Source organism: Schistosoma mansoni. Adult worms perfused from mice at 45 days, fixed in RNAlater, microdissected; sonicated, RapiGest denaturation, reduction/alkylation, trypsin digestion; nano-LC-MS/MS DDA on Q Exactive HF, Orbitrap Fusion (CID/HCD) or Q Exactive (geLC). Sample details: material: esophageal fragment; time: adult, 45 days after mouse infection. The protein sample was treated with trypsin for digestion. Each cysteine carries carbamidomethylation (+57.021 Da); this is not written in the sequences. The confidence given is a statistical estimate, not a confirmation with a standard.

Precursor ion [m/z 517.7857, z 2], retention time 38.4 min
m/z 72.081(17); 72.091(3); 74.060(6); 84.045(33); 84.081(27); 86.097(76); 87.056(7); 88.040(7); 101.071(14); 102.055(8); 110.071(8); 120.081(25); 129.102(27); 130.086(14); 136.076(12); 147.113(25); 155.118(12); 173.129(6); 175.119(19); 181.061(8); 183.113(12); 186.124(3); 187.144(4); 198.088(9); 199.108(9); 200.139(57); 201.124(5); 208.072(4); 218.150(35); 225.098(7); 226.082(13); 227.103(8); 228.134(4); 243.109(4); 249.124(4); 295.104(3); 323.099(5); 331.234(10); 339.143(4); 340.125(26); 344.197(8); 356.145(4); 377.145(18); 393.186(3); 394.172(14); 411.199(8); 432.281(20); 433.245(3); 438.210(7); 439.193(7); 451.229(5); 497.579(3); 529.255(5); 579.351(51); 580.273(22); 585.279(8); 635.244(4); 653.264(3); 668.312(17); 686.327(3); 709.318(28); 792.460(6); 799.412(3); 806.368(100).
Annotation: [(72.081, "imm V"), (74.060, "imm T"), (84.045, "imm Q-NH3"), (84.081, "imm K-NH3"), (86.097, "imm L/I"), (87.056, "imm N"), (101.071, "a1"), (120.081, "imm F"), (129.102, "y1-H2O"), (130.086, "y1-NH3"), (147.113, "y1"), (200.139, "y2-H2O"), (201.124, "y2-NH3"), (218.150, "y2"), (225.098, "b2-H2O"), (226.082, "b2-NH3"), (243.109, "b2"), (249.124, "int(FT)"), (331.234, "y3"), (339.143, "b3-H2O"), (340.125, "b3-NH3"), (432.281, "y4"), (433.245, "int(FTIA)"), (438.210, "b4-H2O"), (439.193, "b4-NH3"), (579.351, "y5"), (585.279, "b5-H2O"), (686.327, "b6-H2O"), (792.460, "y7"), (799.412, "b7-H2O")]
Leading candidate: QNNVFTIAK (firm, 99%)
Calculated monoisotopic mass: 1033.5556 Da; Error: +1.2 ppm; Share of listed intensity explained: 59%; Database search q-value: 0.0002; Species: Schistosoma mansoni; Measured neutral mass: 1033.557 Da; Stretches of unproven order: Q1-N2, N3-V4
Likely co-fragmented peptide: NLPEEFER, charge 2, m/z 517.25; its peaks: y1 175.119, b2 228.134, y3 451.229, y4 580.273, y5 709.318, y6 806.368